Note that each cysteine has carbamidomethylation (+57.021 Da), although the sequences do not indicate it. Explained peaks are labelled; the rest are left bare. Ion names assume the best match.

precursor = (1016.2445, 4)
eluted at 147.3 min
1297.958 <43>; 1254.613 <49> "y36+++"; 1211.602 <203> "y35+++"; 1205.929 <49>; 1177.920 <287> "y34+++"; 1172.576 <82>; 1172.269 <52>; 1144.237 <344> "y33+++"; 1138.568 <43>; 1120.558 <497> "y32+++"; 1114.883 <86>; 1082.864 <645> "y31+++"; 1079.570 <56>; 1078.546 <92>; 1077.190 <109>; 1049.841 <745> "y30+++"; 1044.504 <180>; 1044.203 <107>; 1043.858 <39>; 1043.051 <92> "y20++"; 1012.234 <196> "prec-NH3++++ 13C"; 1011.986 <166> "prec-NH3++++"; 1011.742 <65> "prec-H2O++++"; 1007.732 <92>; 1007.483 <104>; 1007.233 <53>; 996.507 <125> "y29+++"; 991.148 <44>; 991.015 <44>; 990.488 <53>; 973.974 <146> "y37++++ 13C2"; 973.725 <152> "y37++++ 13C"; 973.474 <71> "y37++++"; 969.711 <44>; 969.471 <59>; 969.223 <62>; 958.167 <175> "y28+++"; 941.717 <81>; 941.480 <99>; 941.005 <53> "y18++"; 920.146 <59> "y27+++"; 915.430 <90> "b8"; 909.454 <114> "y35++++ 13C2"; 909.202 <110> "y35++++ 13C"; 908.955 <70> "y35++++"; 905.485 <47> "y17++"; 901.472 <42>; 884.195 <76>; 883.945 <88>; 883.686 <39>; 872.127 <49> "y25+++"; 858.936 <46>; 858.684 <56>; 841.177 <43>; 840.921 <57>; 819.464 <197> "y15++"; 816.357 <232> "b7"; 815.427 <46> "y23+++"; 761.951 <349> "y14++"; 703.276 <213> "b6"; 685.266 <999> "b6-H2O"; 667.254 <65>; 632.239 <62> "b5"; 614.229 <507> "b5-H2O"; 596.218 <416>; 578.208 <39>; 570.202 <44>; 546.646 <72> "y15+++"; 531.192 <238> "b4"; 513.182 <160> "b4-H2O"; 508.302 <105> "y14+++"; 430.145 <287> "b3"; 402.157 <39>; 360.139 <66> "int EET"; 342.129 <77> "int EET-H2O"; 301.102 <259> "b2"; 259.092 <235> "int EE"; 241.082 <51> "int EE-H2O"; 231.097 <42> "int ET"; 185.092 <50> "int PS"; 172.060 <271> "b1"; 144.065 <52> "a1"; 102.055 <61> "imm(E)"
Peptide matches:
- (+42.01)-EEETTALVCDNGSGLCKAGFAGDDAPRAVFPSIVGRPR: high, 90%
PTMs: acetylation on the N-terminus
Formula: C172H273N51O59S2
Calculated mass: 4060.9371 Da

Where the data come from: Species of origin: Homo sapiens. Experimental condition: material: prostate tissue, FFPE radical prostatectomy; extract: whole cell protein extract, FASP digest; method: super-SILAC spike-in, SAX fractionation, Q Exactive. Frag. method: HCD.